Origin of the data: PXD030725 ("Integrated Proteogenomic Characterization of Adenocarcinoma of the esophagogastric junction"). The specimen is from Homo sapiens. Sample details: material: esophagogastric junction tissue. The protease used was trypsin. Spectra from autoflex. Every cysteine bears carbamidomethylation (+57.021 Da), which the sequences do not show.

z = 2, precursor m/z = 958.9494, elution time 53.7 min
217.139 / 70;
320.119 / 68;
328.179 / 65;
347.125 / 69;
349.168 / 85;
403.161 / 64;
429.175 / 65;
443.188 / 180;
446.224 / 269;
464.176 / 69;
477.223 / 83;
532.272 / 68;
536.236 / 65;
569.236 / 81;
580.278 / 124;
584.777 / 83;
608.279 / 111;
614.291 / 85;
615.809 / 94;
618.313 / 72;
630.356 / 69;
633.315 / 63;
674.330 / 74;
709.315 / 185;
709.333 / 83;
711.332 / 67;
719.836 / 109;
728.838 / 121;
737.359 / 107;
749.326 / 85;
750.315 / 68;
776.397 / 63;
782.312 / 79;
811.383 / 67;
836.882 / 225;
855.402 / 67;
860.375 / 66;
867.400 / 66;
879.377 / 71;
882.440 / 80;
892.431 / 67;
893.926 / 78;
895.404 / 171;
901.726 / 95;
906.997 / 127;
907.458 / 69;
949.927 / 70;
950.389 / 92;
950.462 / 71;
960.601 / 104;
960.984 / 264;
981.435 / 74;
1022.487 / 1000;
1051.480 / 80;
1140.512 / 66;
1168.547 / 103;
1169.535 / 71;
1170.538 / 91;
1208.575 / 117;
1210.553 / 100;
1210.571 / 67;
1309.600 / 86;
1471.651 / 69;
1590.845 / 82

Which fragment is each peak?
y_3 = 349.168 | y_4 = 446.224 | y_6 = 674.330 | y_7 = 811.383 | y_9 = 1022.487 | y_10 = 1208.575 | y_11 = 1309.600 | y_12++ = 728.838 | y_14++ = 836.882 | b_5 = 608.279 | b_6 = 709.315 | b_7 = 895.404 | b_12 = 1471.651 | y_12-H2O++ = 719.836 | b_4-H2O = 443.188 | a_2 = 217.139 | a_5 = 580.278 | a_7 = 867.400 | p-H2O++ = 949.927

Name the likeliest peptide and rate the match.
{"MISEFTWPNHDLPSDK": "99%"}

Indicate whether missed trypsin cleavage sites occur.
No missed cleavages.

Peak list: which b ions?
b5, b6, b7 and b12.